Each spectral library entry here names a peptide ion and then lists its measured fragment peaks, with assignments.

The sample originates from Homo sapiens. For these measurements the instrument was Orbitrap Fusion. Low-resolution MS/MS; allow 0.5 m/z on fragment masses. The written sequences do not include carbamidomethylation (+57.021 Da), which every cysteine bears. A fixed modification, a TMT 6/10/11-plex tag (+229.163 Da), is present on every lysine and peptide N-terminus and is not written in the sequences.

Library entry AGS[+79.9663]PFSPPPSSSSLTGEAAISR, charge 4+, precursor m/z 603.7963
157.00 | 127 <y1-H2O>
159.07 | 118
175.11 | 153 <y1>
185.08 | 109
187.07 | 136
248.70 | 999
262.26 | 268
288.10 | 82
322.33 | 911
358.16 | 101 <b2>
370.48 | 132
371.20 | 219
375.23 | 295 <y3>
379.41 | 329
380.20 | 108
393.77 | 82
405.24 | 142
418.63 | 110
419.33 | 87
427.17 | 742 <b3-H3PO4>
428.24 | 349
429.12 | 117
438.11 | 87
446.21 | 467 <y4>
447.16 | 135 <y4 M+1>
468.32 | 84
480.20 | 108
481.26 | 102
513.73 | 86
517.23 | 713 <y5>
518.24 | 200 <y5 M+1>
524.20 | 117 <b4-H3PO4>
525.15 | 208 <b3>
535.17 | 87
555.09 | 205
622.17 | 199 <b4>
640.21 | 153
643.28 | 142
646.25 | 252 <y6>
647.26 | 105 <y6 M+1>
671.32 | 138 <b5-H3PO4>
672.37 | 81
681.98 | 106 <y14++>
703.29 | 864 <y7>
704.30 | 443 <y7 M+1>
712.41 | 80
721.75 | 242
730.60 | 667 <y15++>
731.38 | 82
735.21 | 87
740.32 | 427
741.23 | 339
753.25 | 128
758.26 | 247 <b6-H3PO4>
759.29 | 108 <b6-H3PO4 M+1>
769.30 | 157 <b5>
770.26 | 117
779.08 | 200 <y16++>
804.30 | 602 <y8>
805.22 | 303 <y8 M+1>
838.27 | 997 <b6-H2O>
839.25 | 509 <b6-H2O M+1>
1362.56 | 98 <y14>
1363.54 | 108
How sure: 0.99